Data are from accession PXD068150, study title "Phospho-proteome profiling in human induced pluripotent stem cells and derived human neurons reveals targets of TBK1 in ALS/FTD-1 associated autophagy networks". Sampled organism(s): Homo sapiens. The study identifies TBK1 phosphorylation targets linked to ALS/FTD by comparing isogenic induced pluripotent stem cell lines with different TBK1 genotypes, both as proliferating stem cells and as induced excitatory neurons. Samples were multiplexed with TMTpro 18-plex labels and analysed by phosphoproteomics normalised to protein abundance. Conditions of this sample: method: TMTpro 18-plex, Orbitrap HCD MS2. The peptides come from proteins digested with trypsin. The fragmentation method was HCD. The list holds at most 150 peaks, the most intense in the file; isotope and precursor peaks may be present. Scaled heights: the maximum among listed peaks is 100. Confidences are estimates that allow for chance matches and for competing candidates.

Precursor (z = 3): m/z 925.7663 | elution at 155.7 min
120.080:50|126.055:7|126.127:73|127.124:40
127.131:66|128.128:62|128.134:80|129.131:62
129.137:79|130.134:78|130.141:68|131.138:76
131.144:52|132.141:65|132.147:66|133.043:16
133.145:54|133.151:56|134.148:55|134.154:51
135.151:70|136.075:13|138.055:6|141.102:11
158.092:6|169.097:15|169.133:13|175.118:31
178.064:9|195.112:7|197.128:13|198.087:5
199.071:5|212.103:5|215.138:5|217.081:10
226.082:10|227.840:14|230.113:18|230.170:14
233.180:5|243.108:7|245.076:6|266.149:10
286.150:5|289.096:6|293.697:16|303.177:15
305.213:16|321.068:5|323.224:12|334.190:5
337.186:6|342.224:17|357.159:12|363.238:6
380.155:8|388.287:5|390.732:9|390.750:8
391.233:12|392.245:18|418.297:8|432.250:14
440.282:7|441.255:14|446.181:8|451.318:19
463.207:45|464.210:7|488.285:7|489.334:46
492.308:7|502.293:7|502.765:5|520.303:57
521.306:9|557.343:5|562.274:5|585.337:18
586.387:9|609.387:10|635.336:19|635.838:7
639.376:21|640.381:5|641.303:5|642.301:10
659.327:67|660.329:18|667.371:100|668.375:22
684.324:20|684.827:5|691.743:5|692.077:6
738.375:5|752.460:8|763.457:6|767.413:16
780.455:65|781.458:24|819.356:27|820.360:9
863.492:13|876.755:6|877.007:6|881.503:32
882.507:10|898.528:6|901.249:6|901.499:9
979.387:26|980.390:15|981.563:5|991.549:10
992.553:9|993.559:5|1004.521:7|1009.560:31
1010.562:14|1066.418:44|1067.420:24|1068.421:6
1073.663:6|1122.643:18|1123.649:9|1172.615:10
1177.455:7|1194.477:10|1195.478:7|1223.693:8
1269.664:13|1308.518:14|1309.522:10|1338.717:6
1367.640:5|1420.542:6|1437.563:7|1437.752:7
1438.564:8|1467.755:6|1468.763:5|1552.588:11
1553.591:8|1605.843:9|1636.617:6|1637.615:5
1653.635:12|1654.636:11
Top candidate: (+304.21)-SQFITQLTDENQSC(+57.02)C(+57.02)PVC(+57.02)QR
Reliability: 99%
Modified residues: a TMTpro tag on the N-terminus, carbamidomethylation on C14, carbamidomethylation on C15 and carbamidomethylation on C18
Formula: C107[13C]7H184N32[15N]2O40S3
Precursor mass error: +0.9 ppm
Bond coverage: 19 of 19
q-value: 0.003
Protein match: DNA repair protein RAD50 (RAD50, Q92878)
Protein's organism: Homo sapiens
Precursor neutral mass: 2774.277 Da
Cleavage: one end was not made by the enzyme
Order not fixed by the main ion series: none
Marked peaks:
y1+	175.118
y2+	303.177
y3+	463.207
y4+	562.274
y5+	659.327
y6+	819.356
y7+	979.387
y8+	1066.418
y9+	1194.477
y10+	1308.518
y11+	1437.563
y12+	1552.588
y13+	1653.635
b1+	392.245
b2+	520.303
b3+	667.371
b4+	780.455
b5+	881.503
b6+	1009.560
b7+	1122.643
b8+	1223.693
b9+	1338.717
b10+	1467.755
y1-NH3+	158.092
y2-NH3+	286.150
y3-NH3+	446.181
y5-NH3+	642.301
y9-NH3+	1177.455
y11-NH3+	1420.542
y13-NH3+	1636.617
b2-H2O+	502.293
b5-H2O+	863.492
b6-H2O+	991.549
a2+	492.308
a3+	639.376
a4+	752.460
a6+	981.563
internal PV-CO	169.133
internal PV	197.128
internal TD-H2O	199.071
internal TQ-H2O	212.103
internal IT	215.138
internal TD	217.081
internal TQ	230.113
internal NQ	243.108
internal DE	245.076
internal C(+57.02)Q	289.096
internal C(+57.02)C(+57.02)	321.068
internal C(+57.02)PV	357.159
imm F	120.080
imm C(cam)	133.043
intact tag	305.213
reporter ion	126.127
reporter ion	127.124
reporter ion	127.131
reporter ion	128.128
reporter ion	128.134
reporter ion	129.131
reporter ion	129.137
reporter ion	130.134
reporter ion	130.141
reporter ion	131.138
reporter ion	131.144
reporter ion	132.141
reporter ion	132.147
reporter ion	133.145
reporter ion	133.151
reporter ion	134.148
reporter ion	134.154
reporter ion	135.151
y3+ iso1	464.210
b2+ iso1	521.306
a3+ iso1	640.381
y5+ iso1	660.329
b3+ iso1	668.375
b4+ iso1	781.458
y6+ iso1	820.360
b5+ iso1	882.507
y7+ iso1	980.390
b6-H2O+ iso1	992.553
b6-H2O+ iso2	993.559
b6+ iso1	1010.562
y8+ iso1	1067.420
y8+ iso2	1068.421
b7+ iso1	1123.649
y9+ iso1	1195.478
y10+ iso1	1309.522
y11+ iso1	1438.564
b10+ iso1	1468.763
y12+ iso1	1553.591
y13-NH3+ iso1	1637.615
y13+ iso1	1654.636